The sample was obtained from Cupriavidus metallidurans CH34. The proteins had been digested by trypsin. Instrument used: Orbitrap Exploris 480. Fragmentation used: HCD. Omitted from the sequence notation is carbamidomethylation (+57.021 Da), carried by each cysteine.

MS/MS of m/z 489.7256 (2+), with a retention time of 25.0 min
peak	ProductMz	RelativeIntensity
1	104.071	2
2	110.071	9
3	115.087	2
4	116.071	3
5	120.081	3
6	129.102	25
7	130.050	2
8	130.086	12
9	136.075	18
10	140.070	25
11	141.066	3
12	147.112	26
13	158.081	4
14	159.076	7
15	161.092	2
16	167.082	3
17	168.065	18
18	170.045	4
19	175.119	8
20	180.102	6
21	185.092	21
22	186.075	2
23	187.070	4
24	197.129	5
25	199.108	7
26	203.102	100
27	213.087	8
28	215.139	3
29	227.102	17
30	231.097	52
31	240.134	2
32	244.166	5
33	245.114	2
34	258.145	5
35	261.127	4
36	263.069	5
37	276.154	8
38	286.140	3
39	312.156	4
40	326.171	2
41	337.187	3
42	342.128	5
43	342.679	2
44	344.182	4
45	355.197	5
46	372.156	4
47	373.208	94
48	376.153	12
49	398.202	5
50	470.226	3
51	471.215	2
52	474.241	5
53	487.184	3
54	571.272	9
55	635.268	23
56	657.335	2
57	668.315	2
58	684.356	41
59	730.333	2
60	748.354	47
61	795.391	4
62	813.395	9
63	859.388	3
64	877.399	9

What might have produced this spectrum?
TELM[+15.9949]DPEK 0.99

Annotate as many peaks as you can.
129.10 (y(1)-H2O); 130.09 (y(1)-NH3); 147.11 (y(1)); 199.11 (internal PE-CO); 203.10 (a(2)); 213.09 (b(2)-H2O); 227.10 (internal PE); 231.10 (b(2)); 258.15 (y(2)-H2O); 261.13 (internal LM[+15.9949]); 263.07 (internal M[+15.9949]D); 276.15 (y(2)); 326.17 (b(3)-H2O); 342.13 (internal DPE); 344.18 (b(3)); 355.20 (y(3)-H2O); 373.21 (y(3)); 376.15 (internal LM[+15.9949]D); 470.23 (y(4)-H2O); 571.27 (y(5)-CH4SO); 635.27 (y(5)); 684.36 (y(6)-CH4SO); 748.35 (y(6)); 813.40 (y(7)-CH4SO); 859.39 (y(7)-H2O); 877.40 (y(7))